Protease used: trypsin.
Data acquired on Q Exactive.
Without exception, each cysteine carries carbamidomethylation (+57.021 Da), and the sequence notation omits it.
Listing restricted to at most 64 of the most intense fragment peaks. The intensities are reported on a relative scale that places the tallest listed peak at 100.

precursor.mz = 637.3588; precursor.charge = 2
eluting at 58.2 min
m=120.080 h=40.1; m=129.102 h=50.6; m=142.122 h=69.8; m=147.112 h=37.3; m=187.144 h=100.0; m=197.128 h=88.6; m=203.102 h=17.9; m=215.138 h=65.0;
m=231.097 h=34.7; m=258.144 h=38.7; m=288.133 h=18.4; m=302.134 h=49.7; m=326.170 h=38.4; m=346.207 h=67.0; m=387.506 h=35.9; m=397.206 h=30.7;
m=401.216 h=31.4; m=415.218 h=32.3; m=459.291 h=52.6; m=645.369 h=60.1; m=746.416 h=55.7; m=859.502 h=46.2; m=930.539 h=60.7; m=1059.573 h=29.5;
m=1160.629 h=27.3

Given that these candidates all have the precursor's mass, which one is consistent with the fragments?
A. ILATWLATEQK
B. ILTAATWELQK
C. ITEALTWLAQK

Answer: C, ITEALTWLAQK. Matches (b and y ions) = 2 for A, 2 for B and 11 for C.

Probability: 0.99
Fragment annotation: 129.102 is y1-H2O, 147.112 is y1, 187.144 is a2, 197.128 is b2-H2O, 203.102 is int TE-CO, 215.138 is b2, 231.097 is int TE, 258.144 is y2-NH3, 288.133 is int TW, 302.134 is int TEA, 326.170 is b3-H2O, 346.207 is y3, 397.206 is b4-H2O, 401.216 is int LTW, 415.218 is b4, 459.291 is y4, 645.369 is y5, 746.416 is y6, 859.502 is y7, 930.539 is y8, 1059.573 is y9, 1160.629 is y10